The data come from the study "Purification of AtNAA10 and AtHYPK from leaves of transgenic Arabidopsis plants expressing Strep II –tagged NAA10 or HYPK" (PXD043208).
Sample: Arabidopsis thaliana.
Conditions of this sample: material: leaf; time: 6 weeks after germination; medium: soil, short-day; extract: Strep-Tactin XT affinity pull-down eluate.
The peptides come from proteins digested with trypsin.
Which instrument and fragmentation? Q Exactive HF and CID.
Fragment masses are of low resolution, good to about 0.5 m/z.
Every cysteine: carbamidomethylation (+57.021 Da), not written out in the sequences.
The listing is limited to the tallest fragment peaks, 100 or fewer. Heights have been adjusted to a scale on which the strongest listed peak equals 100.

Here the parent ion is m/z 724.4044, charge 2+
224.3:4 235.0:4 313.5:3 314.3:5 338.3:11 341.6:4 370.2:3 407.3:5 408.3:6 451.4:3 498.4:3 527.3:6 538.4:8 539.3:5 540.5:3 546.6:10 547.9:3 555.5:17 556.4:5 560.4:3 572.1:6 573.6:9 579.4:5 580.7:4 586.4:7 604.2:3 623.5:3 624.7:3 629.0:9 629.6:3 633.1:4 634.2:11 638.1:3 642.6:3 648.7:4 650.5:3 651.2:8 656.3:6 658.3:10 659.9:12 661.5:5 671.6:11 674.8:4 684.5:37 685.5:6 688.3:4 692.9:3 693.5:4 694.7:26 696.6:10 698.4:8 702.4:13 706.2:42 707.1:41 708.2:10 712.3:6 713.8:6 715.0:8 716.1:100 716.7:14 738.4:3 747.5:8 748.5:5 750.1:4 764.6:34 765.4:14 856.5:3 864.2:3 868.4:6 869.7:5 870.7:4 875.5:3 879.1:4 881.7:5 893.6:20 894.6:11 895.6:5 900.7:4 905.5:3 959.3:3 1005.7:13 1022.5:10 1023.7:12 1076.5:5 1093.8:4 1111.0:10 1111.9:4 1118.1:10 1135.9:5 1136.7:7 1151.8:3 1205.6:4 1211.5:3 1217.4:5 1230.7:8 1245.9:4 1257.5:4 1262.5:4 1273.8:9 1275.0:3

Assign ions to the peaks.
338.3 y2, 451.4 y3, 579.4 y4, 693.5 y5, 764.6 y6, 893.6 y7, 555.5 b5, 684.5 b6, 869.7 b8, 1273.8 b11, 747.5 y6-NH3, 1005.7 y8-NH3, 408.3 b4-H2O, 538.4 b5-NH3, 1093.8 b10-NH3, 1245.9 a11, 556.4 b5 isotope, 685.5 b6 isotope, 765.4 y6 isotope, 870.7 b8 isotope, 894.6 y7 isotope, 1275.0 b11 isotope

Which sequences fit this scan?
1. VGRLEEANKLYR (prob. 0.99)

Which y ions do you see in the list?
y2, y3, y4, y5, y6 and y7.

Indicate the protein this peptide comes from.
N-terminal acetyltransferase A complex auxiliary subunit NAA15 (NAA15, Q8VZM1), residues 236 to 247; the same sequence is also encoded elsewhere (other genes: 2).

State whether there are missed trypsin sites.
2 altogether: after R3 and K9.

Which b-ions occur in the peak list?
b5, b6, b8 and b11.